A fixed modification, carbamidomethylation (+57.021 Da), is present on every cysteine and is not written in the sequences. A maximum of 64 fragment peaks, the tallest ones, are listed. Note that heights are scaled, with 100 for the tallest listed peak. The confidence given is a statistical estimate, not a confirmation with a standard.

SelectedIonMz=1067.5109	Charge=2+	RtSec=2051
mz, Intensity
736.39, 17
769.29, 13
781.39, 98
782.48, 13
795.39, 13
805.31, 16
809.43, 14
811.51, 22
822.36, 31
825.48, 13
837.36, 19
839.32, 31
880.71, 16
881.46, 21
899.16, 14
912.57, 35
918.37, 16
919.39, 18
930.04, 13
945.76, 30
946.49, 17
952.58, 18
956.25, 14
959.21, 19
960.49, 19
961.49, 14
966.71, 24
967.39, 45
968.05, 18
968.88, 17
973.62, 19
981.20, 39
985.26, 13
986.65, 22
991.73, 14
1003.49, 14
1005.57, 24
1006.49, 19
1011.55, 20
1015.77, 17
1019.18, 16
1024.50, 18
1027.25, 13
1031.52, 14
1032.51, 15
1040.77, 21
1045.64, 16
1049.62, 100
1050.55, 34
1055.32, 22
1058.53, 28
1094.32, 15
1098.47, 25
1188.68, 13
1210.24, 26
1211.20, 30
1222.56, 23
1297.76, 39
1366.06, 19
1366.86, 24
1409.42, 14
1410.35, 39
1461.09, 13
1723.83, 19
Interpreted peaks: 811.51: y7 | 912.57: y8 | 1011.55: y9 | 1297.76: y12 | 930.04: y18 2+ | 973.62: y19 2+ | 837.36: b9 | 1222.56: b13 | 1723.83: b18 | 736.39: y6-H2O | 809.43: a9 | 1058.53: parent-H2O 2+
Possible identities:
#1 STSGSSNTDTGKVTGTLETKY	good
Modified residues: none
Error: -0.0 ppm
Intensity explained: 18%
Backbone bonds with an ion: 7 of 20
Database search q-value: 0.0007
Neutral mass: 2133.007 Da

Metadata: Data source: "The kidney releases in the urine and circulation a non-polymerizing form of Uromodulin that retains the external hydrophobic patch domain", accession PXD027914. Species of origin: Homo sapiens. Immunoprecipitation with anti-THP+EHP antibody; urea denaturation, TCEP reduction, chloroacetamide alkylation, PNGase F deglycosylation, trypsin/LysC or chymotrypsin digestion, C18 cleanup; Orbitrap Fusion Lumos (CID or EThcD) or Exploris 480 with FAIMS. Enzymatic digestion was performed using chymotrypsin. Note that fragmentation was by CID. Fragments were measured at unit resolution, so match them within 0.5 m/z.